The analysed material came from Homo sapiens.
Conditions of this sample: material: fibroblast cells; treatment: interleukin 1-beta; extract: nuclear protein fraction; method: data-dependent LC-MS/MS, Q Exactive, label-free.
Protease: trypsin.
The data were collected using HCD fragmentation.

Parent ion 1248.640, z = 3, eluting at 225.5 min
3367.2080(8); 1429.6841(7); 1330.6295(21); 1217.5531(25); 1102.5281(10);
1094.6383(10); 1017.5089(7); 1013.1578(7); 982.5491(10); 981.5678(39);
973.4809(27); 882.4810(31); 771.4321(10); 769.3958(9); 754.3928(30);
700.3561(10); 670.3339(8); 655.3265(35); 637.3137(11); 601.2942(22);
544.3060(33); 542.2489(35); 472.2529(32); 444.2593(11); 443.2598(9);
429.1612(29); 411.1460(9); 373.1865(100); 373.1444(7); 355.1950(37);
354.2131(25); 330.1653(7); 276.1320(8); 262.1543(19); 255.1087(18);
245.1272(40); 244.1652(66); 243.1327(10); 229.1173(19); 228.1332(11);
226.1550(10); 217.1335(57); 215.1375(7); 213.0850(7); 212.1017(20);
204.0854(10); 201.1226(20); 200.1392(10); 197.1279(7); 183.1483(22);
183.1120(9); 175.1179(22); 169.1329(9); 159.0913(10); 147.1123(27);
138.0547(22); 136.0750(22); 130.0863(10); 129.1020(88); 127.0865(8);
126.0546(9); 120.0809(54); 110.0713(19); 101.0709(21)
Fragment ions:
* 147.11 = y1
* 244.17 = y2
* 443.26 = y4
* 544.31 = y5
* 771.43 = y7
* 973.48 = y9
* 1102.53 = y10
* 1217.55 = y11
* 1330.63 = y12
* 1429.68 = y13
* 769.40 = b7
* 882.48 = b8
* 981.57 = b9
* 1094.64 = b10
* 129.10 = y1-H2O
* 130.09 = y1-NH3
* 226.16 = y2-H2O
* 354.21 = y3-H2O
* 355.20 = y3-NH3
* 754.39 = y7-NH3
* 330.17 = int SEI
* 373.19 = int PFQ
* 429.16 = int PDSE
* 472.25 = int PFQV
* 601.29 = int PFQVE
* 655.33 = int PDSEIL
* 101.07 = immonium Q
* 120.08 = immonium F
Ranking:
  VKPDSEILVIENGTAFPFQVEVLDESDNITAQPK isolated at M+1 0.45
  VKPDSEILVIEN(deam)GTAFPFQVEVLDESDNITAQPK 0.35
  VKPDSEILVIENGTAFPFQ(deam)VEVLDESDNITAQPK 0.05
Protein match: Structural maintenance of chromosomes flexible hinge domain-containing protein 1 (SMCHD1, A6NHR9) | Measured neutral mass: 3742.898 Da (M+1 peak)